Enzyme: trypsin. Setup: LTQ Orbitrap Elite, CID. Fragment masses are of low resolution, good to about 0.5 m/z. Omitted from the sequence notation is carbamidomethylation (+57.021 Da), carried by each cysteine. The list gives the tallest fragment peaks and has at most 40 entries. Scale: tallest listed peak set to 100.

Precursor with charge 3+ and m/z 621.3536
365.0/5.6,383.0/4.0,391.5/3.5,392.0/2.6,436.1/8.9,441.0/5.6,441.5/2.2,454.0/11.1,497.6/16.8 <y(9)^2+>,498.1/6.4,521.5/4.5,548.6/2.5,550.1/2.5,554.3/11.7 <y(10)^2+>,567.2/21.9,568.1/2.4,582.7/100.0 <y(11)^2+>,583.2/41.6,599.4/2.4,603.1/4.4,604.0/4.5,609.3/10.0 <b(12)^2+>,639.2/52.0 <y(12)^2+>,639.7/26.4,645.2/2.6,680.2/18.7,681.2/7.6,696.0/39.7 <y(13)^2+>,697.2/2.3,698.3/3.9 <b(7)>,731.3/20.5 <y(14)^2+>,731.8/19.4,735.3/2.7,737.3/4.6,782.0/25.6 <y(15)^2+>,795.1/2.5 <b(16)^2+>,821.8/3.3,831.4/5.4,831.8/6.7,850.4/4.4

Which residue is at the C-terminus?
R (arginine).

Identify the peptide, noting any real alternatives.
1) EAVTALLGILVHGAENVR | very strong, 99%